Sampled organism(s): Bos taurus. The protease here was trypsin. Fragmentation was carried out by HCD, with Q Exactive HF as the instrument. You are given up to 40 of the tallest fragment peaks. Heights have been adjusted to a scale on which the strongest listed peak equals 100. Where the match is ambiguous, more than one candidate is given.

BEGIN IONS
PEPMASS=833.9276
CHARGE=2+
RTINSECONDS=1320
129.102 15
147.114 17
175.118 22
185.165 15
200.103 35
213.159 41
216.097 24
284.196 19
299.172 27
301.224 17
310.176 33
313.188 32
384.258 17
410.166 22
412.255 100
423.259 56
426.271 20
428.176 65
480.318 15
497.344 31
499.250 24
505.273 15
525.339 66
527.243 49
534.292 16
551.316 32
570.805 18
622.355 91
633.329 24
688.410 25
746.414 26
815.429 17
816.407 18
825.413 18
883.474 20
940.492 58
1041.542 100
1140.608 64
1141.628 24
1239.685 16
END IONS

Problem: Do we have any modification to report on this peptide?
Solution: Yes. What should be reported: cyclisation to pyroglutamate on the N-terminus.

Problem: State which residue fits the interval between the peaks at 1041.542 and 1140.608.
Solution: Gap 99.066: valine (V), residue mass 99.068.

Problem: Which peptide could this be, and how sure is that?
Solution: (pyro)-QTSQVVTGHIQTQTR (confidence 0.99)

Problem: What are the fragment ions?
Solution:
175.12	y1
410.17	b4-H2O
428.18	b4
499.25	a5
505.27	y4
527.24	b5
570.81	y10^2
633.33	y5
746.41	y6
825.41	precursor-NH3^2
883.47	y7
940.49	y8
1041.54	y9
1140.61	y10
1239.69	y11